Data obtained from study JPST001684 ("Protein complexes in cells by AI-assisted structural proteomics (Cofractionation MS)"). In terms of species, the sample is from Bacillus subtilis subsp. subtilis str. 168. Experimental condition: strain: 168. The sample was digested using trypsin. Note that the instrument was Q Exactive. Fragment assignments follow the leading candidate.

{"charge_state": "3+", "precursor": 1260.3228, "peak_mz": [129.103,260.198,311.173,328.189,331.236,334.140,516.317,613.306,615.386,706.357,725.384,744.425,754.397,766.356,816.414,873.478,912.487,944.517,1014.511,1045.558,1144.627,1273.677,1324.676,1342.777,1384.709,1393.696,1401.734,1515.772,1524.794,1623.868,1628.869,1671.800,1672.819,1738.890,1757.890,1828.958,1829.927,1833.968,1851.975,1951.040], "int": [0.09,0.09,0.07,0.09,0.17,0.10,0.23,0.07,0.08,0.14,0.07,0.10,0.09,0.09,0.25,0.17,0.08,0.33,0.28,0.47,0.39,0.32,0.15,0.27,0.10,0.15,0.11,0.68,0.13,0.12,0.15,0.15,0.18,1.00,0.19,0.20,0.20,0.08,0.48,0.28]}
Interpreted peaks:
* 260.198 = y2 +LK
* 331.236 = y3 +A
* 516.317 = y5 +NA
* 615.386 = y6 +V
* 744.425 = y7 +E
* 873.478 = y8 +E
* 944.517 = y9 +A
* 1045.558 = y10 +T
* 1144.627 = y11 +V
* 1273.677 = y12 +E
* 1401.734 = y13 +Q
* 1515.772 = y14 +N
* 1628.869 = y15 +L
* 1757.890 = y16 +E
* 1828.958 = y17 +A
* 816.414 = b8
* 1014.511 = b10 +PT
* 613.306 = b12^2 +PN
* 1324.676 = b13 +V
* 706.357 = b14^2 +S
* 1524.794 = b15 +L
* 1623.868 = b16 +V
* 1738.890 = b17 +D
* 1851.975 = b18 +L
* 1951.040 = b19 +V
* 129.103 = y1-H2O
* 1384.709 = y13-NH3
* 1393.696 = b14-H2O
* 1833.968 = b18-H2O
* 311.173 = internal PNV
* 328.189 = internal LVD
Interpretation: LN(+0.98)GGAM(+15.99)RVPTPNVSLVDLVAELNQEVTAEEVNAALK [90%]
PTMs: deamidation on N2 and oxidation on M6 | Elemental formula: C162H272N44O57S | Intensity explained: 85% | Bonds covered: 24 of 35 | Source protein: Glyceraldehyde-3-phosphate dehydrogenase 1 (gapA, P09124) | Protein positions: 227-262 | Taxon: Bacillus subtilis | Order not fixed by the main ion series: L1-V8, P9-T10, P11-N12, N32-A33, L35-K36